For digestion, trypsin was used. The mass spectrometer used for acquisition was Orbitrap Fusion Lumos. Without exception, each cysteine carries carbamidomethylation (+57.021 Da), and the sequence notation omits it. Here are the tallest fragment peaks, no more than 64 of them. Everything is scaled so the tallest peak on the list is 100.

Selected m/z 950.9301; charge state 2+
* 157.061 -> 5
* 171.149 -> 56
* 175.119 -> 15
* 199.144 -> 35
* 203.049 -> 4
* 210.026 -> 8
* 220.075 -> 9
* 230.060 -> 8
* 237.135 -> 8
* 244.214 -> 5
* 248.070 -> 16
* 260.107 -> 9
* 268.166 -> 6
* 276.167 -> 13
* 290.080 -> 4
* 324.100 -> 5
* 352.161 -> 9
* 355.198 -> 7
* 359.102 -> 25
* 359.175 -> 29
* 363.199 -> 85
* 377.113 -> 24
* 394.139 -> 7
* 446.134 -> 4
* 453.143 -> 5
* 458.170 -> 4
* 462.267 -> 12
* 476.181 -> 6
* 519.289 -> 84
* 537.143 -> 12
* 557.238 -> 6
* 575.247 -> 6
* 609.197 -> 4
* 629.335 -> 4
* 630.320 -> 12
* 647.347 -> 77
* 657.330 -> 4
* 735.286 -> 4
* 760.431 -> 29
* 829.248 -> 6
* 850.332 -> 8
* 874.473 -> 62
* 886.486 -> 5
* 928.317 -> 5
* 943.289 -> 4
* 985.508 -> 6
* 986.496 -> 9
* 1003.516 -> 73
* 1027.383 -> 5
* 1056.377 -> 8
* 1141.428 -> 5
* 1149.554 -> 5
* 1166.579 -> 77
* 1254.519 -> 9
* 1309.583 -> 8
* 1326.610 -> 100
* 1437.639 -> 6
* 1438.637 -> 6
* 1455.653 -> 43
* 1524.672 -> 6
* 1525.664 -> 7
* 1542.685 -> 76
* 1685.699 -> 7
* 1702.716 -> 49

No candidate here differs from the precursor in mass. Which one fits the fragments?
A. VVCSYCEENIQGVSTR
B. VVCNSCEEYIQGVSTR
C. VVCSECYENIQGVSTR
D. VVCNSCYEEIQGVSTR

The answer is VVCSECYENIQGVSTR, option C. The counts of b and y ions that match are 17 for A, 13 for B, 21 for C and 13 for D.

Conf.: confident, 99%
Assigned peaks: 171.149 -> a2 | 175.119 -> y1 | 199.144 -> b2 | 220.075 -> internal-CS-CO | 230.060 -> internal-CS-H2O | 248.070 -> internal-CS | 260.107 -> internal-VC | 276.167 -> y2 | 290.080 -> internal-EC | 324.100 -> internal-CY | 359.102 -> internal-CSE-H2O | 359.175 -> b3 | 363.199 -> y3 | 377.113 -> internal-CSE | 453.143 -> internal-ECY | 462.267 -> y4 | 476.181 -> internal-VCSE | 519.289 -> y5 | 537.143 -> internal-CSEC | 557.238 -> b5-H2O | 575.247 -> b5 | 629.335 -> y6-H2O | 630.320 -> y6-NH3 | 647.347 -> y6 | 735.286 -> b6 | 760.431 -> y7 | 874.473 -> y8 | 985.508 -> y9-H2O | 986.496 -> y9-NH3 | 1003.516 -> y9 | 1027.383 -> b8 | 1141.428 -> b9 | 1149.554 -> y10-NH3 | 1166.579 -> y10 | 1254.519 -> b10 | 1309.583 -> y11-NH3 | 1326.610 -> y11 | 1437.639 -> y12-H2O | 1438.637 -> y12-NH3 | 1455.653 -> y12 | 1524.672 -> y13-H2O | 1525.664 -> y13-NH3 | 1542.685 -> y13 | 1685.699 -> y14-NH3 | 1702.716 -> y14